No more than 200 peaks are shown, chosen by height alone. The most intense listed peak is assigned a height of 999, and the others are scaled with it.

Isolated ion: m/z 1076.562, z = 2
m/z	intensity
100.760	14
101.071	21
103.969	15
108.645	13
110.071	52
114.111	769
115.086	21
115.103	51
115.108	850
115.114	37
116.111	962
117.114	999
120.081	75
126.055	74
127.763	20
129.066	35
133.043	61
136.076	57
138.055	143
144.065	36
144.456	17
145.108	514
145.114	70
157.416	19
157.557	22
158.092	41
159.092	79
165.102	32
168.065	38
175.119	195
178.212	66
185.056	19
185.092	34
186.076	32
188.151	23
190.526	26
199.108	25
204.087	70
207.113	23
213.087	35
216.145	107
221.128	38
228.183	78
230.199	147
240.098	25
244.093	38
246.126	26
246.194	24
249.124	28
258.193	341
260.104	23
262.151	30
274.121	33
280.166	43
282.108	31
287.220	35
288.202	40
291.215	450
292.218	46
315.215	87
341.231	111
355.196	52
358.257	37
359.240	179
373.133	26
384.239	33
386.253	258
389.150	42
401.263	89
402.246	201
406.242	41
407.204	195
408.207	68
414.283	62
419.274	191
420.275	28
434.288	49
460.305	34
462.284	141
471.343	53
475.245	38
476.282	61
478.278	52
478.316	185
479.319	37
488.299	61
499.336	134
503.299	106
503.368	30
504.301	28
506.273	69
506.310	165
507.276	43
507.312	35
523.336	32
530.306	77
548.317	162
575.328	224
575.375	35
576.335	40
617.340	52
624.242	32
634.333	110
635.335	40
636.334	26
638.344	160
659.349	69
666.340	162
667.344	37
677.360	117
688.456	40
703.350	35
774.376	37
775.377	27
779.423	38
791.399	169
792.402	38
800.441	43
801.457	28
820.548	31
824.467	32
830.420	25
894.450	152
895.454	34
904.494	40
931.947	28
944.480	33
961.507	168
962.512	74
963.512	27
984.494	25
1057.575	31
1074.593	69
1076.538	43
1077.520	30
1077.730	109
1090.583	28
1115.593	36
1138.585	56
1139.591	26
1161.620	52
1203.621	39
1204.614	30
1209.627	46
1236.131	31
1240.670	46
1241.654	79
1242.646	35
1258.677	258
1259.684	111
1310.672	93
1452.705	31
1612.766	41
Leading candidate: (itraq4)-ITFC(cam)IDPSLGLNEEQK(itraq4) [99%]
Formula: C89[13C]6H154N22[15N]2O30S
Calculated monoisotopic mass: 2151.1125 Da
Intensity explained: 65%
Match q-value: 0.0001
Protein: Isobutyryl-CoA dehydrogenase, mitochondrial (Acad8, Q9D7B6)
Location: 29-44
Peptide ends: one end was not made by the enzyme
Interpreted peaks:
101.07 imm(Q)
114.11 reporter
115.10 reporter
115.11 reporter
115.11 reporter
116.11 reporter
117.11 reporter
120.08 imm(F)
133.04 imm(C(cam))
145.11 cleaved tag
185.09 int PS
213.09 int DP
221.13 int TF-CO
230.20 a1
244.09 int NE
246.13 int C(cam)I-CO
249.12 int TF
258.19 b1
274.12 int C(cam)I
291.22 y1
292.22 y1 M+1
341.23 b2-H2O
355.20 int PSLG
359.24 b2
373.13 int NEE
389.15 int C(cam)ID
401.26 y2-H2O
402.25 y2-NH3
419.27 y2
420.28 y2 M+1
478.32 a3
479.32 a3 M+1
488.30 b3-H2O
506.31 b3
507.31 b3 M+1
530.31 y3-H2O
548.32 y3
638.34 a4
659.35 y4-H2O
666.34 b4
667.34 b4 M+1
677.36 y4
774.38 y5-NH3
775.38 y5-NH3 M+1
779.42 b5
791.40 y5
792.40 y5 M+1
894.45 b6
895.45 b6 M+1
904.49 y6
944.48 y7-NH3
961.51 y7
962.51 y7 M+1
963.51 y7 M+2
1057.58 y8-NH3
1074.59 y8
1161.62 y9
1240.67 y10-H2O
1241.65 y10-NH3
1258.68 y10
1259.68 y10 M+1

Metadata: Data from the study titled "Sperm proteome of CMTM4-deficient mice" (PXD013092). Sample organism: Mus musculus. Recorded for this sample: material: sperm; itraq mix: Cmtm4 knockout and wild type. The proteins were cleaved with trypsin. The instrument used was Q Exactive.